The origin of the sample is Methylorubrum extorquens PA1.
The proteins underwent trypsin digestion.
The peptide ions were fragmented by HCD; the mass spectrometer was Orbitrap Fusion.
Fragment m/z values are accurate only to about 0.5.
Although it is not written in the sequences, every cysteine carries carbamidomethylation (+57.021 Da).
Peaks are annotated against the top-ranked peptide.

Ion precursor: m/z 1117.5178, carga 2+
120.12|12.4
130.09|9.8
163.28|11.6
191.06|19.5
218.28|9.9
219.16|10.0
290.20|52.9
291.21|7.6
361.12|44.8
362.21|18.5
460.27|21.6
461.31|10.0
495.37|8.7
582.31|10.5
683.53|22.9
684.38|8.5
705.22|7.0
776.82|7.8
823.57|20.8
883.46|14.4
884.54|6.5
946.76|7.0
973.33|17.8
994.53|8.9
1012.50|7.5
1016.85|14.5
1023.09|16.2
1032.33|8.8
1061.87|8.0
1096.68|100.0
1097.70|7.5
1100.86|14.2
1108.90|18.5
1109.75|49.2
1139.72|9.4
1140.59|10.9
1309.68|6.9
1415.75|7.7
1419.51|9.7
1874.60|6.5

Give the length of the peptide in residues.
Residue count: 20.

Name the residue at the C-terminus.
Lysine, symbol K.

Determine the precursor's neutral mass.
Taking the proton mass 1.00728 off the m/z and then multiplying by 2 gives 2233.021 Da.

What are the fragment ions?
120.12  immonium F
130.09  y1-NH3
163.28  a1
191.06  b1
218.28  y2
290.20  b2
361.12  b3
460.27  b4
495.37  y5
582.31  y6
683.53  y7
684.38  y7 13C
776.82  b13²⁺
823.57  y15²⁺
883.46  y9
884.54  y9 13C
973.33  y18²⁺
994.53  y10-NH3
1108.90  parent-H2O²⁺
1139.72  y11
1415.75  y13

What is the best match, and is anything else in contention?
(carb)-FVAVEDDEFKQAETSGGYAK
Posterior probability: 0.90

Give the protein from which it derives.
NAD(P) transhydrogenase subunit alpha part 1 (BK022_05945, A0A1S1P313), residues 213 to 232; number of other genes with the same peptide: 1.

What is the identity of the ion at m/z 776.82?
m/z: 776.82 | Ion: b13²⁺ | Description: the first 13 residues (FVAVEDDEFKQAE), charge 2+